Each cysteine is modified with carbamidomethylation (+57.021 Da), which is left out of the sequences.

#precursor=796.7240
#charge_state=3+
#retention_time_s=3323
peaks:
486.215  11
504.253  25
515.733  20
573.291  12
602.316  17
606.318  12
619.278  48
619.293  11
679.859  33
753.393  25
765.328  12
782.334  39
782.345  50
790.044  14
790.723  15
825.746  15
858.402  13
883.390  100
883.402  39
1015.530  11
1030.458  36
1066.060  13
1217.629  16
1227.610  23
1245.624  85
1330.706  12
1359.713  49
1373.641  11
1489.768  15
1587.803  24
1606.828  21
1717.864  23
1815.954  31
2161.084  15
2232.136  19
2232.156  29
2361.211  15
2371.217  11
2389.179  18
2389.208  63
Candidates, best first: {"LN(+0.98)TDTEKVITEIFTYDSQNR": 0.85}
Share of listed intensity explained: 51%; Backbone bonds with an ion: 7 of 19; Observed mass: 2387.150 Da
Fragment ions:
y4 504.253
y5 619.278
y6 782.345
y7 883.390
y8 1030.458
y8²⁺ 515.733
y11 1373.641
b9 1015.530
b11 1245.624
b12²⁺ 679.859
b13²⁺ 753.393
b14 1606.828
y6-NH3 765.328
b11-H2O 1227.610
a11 1217.629
precursor-H2O³⁺ 790.723

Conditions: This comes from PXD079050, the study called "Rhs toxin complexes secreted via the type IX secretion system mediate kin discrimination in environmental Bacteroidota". organism=Chryseobacterium nematophagum. Recorded for this sample: material: culture supernatant (secreted proteins); genotype: wild type; time: overnight culture; extract: TCA precipitation. The peptides result from digestion with trypsin. The peptides were measured on timsTOF HT.